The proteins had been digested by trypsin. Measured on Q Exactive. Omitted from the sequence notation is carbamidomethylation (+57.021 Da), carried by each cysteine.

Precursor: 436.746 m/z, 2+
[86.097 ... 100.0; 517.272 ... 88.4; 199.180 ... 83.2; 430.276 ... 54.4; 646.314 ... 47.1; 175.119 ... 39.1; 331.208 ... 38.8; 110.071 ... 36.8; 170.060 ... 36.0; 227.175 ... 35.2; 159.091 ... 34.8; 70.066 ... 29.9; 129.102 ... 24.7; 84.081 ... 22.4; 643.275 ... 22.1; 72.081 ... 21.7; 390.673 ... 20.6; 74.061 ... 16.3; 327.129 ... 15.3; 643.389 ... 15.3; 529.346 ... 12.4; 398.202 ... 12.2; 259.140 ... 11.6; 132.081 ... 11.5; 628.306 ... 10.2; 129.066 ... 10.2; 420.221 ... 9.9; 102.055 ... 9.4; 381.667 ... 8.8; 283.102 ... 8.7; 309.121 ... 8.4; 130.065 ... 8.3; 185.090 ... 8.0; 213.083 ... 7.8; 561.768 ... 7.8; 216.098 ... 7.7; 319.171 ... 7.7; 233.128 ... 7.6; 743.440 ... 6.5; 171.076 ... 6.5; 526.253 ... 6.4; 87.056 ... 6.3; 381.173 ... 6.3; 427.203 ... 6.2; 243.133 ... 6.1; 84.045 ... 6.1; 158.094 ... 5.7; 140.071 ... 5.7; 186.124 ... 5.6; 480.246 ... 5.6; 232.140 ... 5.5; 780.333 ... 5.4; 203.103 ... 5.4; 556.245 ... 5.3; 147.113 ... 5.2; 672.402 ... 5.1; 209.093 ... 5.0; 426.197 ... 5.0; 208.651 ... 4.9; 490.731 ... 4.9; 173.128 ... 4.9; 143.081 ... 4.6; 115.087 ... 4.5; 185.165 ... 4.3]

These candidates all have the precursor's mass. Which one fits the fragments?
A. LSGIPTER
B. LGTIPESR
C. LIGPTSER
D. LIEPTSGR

D, which is LIEPTSGR.

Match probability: 99%
Interpreted peaks:
m/z 70.066: immonium P
m/z 74.061: immonium T
m/z 84.045: immonium E-H2O
m/z 86.097: immonium L/I
m/z 102.055: immonium E
m/z 158.094: y1-NH3
m/z 175.119: y1
m/z 199.180: a2
m/z 227.175: b2
m/z 232.140: y2
m/z 243.133: internal IE
m/z 259.140: y5++
m/z 319.171: y3
m/z 420.221: y4
m/z 517.272: y5
m/z 628.306: y6-H2O
m/z 646.314: y6